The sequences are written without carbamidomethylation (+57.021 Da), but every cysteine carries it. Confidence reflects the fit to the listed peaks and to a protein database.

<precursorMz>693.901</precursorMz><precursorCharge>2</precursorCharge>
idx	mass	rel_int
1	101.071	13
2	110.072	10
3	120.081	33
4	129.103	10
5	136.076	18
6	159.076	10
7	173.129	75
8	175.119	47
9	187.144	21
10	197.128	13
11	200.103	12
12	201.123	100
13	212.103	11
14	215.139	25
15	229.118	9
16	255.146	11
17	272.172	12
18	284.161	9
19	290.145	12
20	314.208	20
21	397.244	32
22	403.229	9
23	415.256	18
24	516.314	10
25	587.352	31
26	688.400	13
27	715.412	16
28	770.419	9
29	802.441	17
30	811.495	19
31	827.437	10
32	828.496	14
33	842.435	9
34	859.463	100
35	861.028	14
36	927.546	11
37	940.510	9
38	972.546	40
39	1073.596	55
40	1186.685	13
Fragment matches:
* 173.129 = a2
* 175.119 = y1
* 187.144 = internal LT-CO
* 197.128 = internal LT-H2O
* 201.123 = b2
* 215.139 = internal LT
* 229.118 = internal ID
* 290.145 = y2
* 314.208 = b3
* 397.244 = b4-H2O
* 403.229 = y3
* 415.256 = b4
* 516.314 = y4
* 587.352 = y5
* 688.400 = y6
* 802.441 = y7
* 842.435 = y8-NH3
* 859.463 = y8
* 972.546 = y9
* 1073.596 = y10
* 1186.685 = y11
Best candidate: SLLTLGNTALIDR - 0.99
Chemical formula: C60H107N17O20; Calculated mass: 1385.7878 Da; Share of listed intensity explained: 73%; Bond coverage: 11 of 12; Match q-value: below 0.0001; Protein: Acyl-CoA dehydrogenase (MXAN_3978, Q1D5B5); Residues: 140-152; Organism: Myxococcus xanthus; Precursor neutral mass: 1385.787 Da

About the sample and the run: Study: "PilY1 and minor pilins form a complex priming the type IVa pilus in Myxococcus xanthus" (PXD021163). organism=Myxococcus xanthus DK 1622. Sample details: strain: DK1622 derivative. Enzymatic digestion was performed using trypsin. Measurements were performed with Q Exactive as the instrument.